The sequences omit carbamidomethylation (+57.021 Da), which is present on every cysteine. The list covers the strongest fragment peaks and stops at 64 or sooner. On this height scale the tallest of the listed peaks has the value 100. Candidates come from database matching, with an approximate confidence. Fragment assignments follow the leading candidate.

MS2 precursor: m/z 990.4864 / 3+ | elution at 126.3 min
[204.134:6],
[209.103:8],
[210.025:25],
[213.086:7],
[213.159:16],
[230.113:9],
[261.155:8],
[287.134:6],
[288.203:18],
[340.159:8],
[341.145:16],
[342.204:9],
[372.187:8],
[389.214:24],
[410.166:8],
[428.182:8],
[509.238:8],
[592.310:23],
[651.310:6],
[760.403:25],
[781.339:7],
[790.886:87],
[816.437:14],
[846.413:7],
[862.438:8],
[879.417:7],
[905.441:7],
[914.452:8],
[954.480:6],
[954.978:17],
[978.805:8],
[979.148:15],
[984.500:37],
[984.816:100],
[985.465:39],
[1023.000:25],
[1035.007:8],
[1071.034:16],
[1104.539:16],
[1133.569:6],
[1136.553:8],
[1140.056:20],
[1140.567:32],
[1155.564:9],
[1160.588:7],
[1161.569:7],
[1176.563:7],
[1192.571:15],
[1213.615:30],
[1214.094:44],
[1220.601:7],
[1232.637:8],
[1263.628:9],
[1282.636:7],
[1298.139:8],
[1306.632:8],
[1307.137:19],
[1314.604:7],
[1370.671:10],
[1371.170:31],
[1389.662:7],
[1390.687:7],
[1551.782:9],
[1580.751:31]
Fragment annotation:
  984.816 precursor-NH3³⁺
  790.886 y14²⁺
  1140.567 y20²⁺ M+1
  1580.751 y14
  1023.000 y18²⁺
  389.214 y4
  1140.056 y20²⁺
  1307.137 y23²⁺ M+1
  213.159 int VL
  341.145 b4-NH3
  1104.539 y19²⁺
  1370.671 y25²⁺
  230.113 b2
  1306.632 y23²⁺
  372.187 y4-NH3
  261.155 y3
  340.159 b4-H2O
  428.182 b5-NH3
  1298.139 y23-NH3²⁺
  1161.569 b11
  1389.662 b13
  213.086 b2-NH3
  879.417 y8
  1133.569 a11
  204.134 y2
  954.480 y17²⁺
  651.310 y6
  287.134 b3
Putative peptide: QTGASVFAYHVLDPERYGVVEFDQGGK (confidence 99%)
Modifications: none; Elemental formula: C134H197N35O42; Monoisotopic mass: 2968.4355 Da; Bond coverage: 14 of 26; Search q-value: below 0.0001; Organism: Pseudomonas aeruginosa; Precursor neutral mass: 2968.437 Da

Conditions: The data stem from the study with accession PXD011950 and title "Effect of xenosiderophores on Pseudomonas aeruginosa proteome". Origin (species): Pseudomonas aeruginosa PAO1. Experimental condition: strain: PAO1; material: cell lysate; medium: iron-starvation medium. Proteins were cut into peptides with trypsin. Which instrument? Q Exactive.